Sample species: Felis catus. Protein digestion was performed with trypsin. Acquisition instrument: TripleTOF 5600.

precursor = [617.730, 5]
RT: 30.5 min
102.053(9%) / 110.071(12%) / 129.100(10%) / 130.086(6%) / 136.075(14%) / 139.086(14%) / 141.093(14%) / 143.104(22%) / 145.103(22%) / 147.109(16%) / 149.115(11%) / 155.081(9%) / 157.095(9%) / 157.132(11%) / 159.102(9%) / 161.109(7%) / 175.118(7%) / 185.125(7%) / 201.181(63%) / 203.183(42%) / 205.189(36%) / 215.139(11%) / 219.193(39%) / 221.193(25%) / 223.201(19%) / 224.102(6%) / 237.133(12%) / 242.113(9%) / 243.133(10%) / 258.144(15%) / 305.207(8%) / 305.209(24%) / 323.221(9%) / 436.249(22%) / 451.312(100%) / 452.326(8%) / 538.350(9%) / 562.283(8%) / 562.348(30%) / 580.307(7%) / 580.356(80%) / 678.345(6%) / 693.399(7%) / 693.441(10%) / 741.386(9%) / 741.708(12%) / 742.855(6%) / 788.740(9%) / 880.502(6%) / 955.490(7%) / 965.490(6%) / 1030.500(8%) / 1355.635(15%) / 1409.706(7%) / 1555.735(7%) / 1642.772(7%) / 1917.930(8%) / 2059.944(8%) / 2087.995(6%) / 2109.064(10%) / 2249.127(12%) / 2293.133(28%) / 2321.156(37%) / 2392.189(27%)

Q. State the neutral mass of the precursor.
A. 3083.614 Da = 5 × (m/z − 1.00728).

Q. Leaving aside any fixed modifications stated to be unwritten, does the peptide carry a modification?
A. Yes: an iTRAQ 8-plex tag on the N-terminus and an iTRAQ 8-plex tag on K23.

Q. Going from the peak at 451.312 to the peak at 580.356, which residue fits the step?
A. With a residue mass of 129.043, glutamate (E) matches the gap of 129.044.

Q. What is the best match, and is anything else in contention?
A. (+304.21)-MGSIFDREDEASPRPGSLAALEK(+304.21)
Match probability: 99%
Competing matches: n/a

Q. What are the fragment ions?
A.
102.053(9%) unknown / 110.071(12%) unknown / 129.100(10%) unknown / 130.086(6%) unknown / 136.075(14%) unknown / 139.086(14%) unknown / 141.093(14%) unknown / 143.104(22%) unknown / 145.103(22%) unknown / 147.109(16%) unknown / 149.115(11%) unknown / 155.081(9%) unknown / 157.095(9%) unknown / 157.132(11%) unknown / 159.102(9%) unknown / 161.109(7%) unknown / 175.118(7%) unknown / 185.125(7%) unknown / 201.181(63%) unknown / 203.183(42%) unknown / 205.189(36%) unknown / 215.139(11%) unknown / 219.193(39%) unknown / 221.193(25%) unknown / 223.201(19%) unknown / 224.102(6%) int(PGS-18) / 237.133(12%) unknown / 242.113(9%) int(PGS) / 243.133(10%) unknown / 258.144(15%) int(GSI) / 305.207(8%) unknown / 305.209(24%) unknown / 323.221(9%) unknown / 436.249(22%) b(1) / 451.312(100%) y(1) / 452.326(8%) unknown / 538.350(9%) unknown / 562.283(8%) unknown / 562.348(30%) y(2)-18 / 580.307(7%) b(3) / 580.356(80%) y(2) / 678.345(6%) b(9)^2 / 693.399(7%) b(4) / 693.441(10%) y(3) / 741.386(9%) unknown / 741.708(12%) unknown / 742.855(6%) b(10)^2 / 788.740(9%) unknown / 880.502(6%) unknown / 955.490(7%) b(6) / 965.490(6%) unknown / 1030.500(8%) unknown / 1355.635(15%) b(9) / 1409.706(7%) unknown / 1555.735(7%) b(11) / 1642.772(7%) b(12) / 1917.930(8%) unknown / 2059.944(8%) unknown / 2087.995(6%) unknown / 2109.064(10%) unknown / 2249.127(12%) unknown / 2293.133(28%) unknown / 2321.156(37%) b(19) / 2392.189(27%) b(20)

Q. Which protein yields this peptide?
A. Calponin-homology (CH) domain-containing protein (SMTN, A0ABI7ZSC8), residues 717 to 739.